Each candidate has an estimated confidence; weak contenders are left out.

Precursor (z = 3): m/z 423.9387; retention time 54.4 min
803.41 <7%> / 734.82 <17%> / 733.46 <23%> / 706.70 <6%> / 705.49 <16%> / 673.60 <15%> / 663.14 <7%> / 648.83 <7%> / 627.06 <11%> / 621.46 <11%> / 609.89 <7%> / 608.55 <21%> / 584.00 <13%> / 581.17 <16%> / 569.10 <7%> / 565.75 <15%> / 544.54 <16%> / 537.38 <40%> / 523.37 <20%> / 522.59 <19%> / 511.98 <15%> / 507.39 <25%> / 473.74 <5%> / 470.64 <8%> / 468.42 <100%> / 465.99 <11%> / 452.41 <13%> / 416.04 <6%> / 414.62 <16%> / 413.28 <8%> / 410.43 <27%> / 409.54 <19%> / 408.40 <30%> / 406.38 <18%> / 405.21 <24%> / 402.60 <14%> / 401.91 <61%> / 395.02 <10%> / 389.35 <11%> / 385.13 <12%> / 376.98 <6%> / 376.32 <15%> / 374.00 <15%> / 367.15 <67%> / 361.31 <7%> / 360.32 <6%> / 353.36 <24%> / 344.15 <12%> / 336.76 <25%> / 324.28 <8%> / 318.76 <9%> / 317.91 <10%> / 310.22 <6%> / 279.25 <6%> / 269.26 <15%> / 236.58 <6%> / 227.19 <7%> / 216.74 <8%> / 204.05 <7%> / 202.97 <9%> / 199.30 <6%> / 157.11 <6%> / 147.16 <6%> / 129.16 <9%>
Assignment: KLIIPPALGYGK (99%)
PTMs: none
Elemental formula: C62H104N14O14
Calculated monoisotopic mass: 1268.7856 Da
Error: +6.8 ppm
Intensity explained: 39%
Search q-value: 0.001
Protein match: Peptidyl-prolyl cis-trans isomerase FKBP14 (FKBP14, Q9NWM8)
Measured neutral mass: 1268.794 Da
Fragment assignments:
ion	m/z
y1-H2O	129.16
y1	147.16
y5²⁺	269.26
y7²⁺	353.36
y3	367.15
y8²⁺	401.91
b9²⁺	452.41
b4	468.42
y5	537.38
y6	608.55
y7	705.49
b7	733.46

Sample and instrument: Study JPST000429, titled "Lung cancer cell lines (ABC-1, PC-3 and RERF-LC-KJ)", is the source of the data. Sampled organism(s): Homo sapiens. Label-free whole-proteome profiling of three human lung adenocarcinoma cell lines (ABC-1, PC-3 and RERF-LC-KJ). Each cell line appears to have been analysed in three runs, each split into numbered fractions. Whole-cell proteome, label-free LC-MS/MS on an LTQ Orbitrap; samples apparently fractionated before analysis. The enzyme used for digestion was trypsin. Which instrument and fragmentation? LTQ Orbitrap and CID. Fragments were measured at unit resolution, so match them within 0.5 m/z.